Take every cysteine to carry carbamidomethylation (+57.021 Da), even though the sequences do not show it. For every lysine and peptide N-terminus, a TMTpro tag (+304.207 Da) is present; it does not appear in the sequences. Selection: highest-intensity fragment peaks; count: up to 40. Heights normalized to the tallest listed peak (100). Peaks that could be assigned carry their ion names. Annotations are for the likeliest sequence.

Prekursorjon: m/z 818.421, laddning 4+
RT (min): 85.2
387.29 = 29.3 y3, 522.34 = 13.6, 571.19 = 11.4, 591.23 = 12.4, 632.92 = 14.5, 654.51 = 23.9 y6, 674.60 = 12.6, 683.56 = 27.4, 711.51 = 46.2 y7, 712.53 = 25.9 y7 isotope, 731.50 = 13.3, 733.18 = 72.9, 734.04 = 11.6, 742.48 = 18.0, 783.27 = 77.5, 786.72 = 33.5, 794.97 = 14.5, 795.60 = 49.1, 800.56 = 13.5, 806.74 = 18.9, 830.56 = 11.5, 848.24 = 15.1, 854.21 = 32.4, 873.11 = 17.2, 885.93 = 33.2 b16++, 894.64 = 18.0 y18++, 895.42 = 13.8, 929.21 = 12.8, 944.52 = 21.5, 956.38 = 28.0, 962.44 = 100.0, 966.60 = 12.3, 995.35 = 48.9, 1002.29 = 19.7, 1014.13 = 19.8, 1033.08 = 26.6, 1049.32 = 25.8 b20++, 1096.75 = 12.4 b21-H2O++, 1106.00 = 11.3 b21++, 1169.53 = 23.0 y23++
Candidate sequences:
- GGATGN(+0.98)GLFTTTVEGTGQAAIM(+15.99)SDGPAVVLR at M+1: 40%
- GGATGNGLFTTTVEGTGQ(+0.98)AAIM(+15.99)SDGPAVVLR at M+1: 5%

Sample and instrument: Organism(s): Streptomyces venezuelae. For digestion, trypsin was used. Precursors were fragmented using CID; instrument: Orbitrap Eclipse. Fragment tolerance: 0.5 m/z.